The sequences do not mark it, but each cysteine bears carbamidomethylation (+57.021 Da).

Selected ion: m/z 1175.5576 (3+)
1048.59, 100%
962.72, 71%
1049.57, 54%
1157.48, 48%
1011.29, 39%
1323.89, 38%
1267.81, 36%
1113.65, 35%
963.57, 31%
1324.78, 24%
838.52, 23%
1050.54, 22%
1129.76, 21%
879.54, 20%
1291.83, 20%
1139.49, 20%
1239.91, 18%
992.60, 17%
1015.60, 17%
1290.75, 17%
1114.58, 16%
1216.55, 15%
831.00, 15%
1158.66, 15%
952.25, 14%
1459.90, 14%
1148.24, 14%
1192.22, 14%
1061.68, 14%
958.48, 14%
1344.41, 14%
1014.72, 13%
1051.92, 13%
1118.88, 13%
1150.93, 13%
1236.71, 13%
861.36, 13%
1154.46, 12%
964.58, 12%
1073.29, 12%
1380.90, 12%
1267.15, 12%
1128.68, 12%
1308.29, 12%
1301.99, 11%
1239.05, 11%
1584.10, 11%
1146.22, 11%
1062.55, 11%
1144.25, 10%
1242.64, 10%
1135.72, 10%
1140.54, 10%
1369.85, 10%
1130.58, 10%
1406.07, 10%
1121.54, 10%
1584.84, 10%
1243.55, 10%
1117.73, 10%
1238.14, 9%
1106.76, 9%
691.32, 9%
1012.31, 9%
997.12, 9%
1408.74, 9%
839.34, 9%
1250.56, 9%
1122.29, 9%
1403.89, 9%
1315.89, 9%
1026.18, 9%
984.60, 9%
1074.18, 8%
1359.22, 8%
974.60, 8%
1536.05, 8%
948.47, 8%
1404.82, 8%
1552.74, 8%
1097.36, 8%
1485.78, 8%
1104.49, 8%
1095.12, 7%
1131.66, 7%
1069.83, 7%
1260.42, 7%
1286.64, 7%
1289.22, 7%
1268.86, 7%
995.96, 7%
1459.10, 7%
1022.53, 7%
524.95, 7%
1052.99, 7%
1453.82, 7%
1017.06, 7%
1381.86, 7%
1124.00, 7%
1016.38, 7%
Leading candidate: GGCFSVTGILFQLDNGPDNELLEPIFANM(ox)PSR
Match confidence: fairly high, 90%
Monoisotopic mass: 3523.6752 Da; Precursor error: -6.9 ppm; Matched intensity: 31%; Species: Chlamydomonas reinhardtii
Explained peaks: y6 691.32, y7 +F 838.52, y9 +PI 1048.59, y9^2+ 524.95, y11 +LE 1290.75, y12 +L 1403.89, y17^2+ 958.48, y18^2+ +N 1015.60, y19^2+ +D 1073.29, y20^2+ +L 1129.76, y22^2+ +FQ 1267.15, y23^2+ +L 1323.89, b9 879.54, b10 +L 992.60, b19^2+ 997.12, b20^2+ +E 1061.68, b25^2+ 1344.41, b29^2+ 1584.10, b10-H2O 974.60, y25^2+ or b26-H2O^2+ 1408.74, y7 iso1 839.34, y9 iso1 1049.57, y12 iso1 1404.82

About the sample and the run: The biological source of the sample is Chlamydomonas reinhardtii. Sample details: run type: fraction series; strain: UTEX 2337 (cell wall-less); material: whole cells; extract: nuclear extract (CelLytic PN kit); method: size exclusion fractionation (BioSep-SEC-s4000), Orbitrap Fusion; fraction: 34. Peptides were generated by digestion with trypsin. MS2 resolution: low (0.5 m/z tolerance).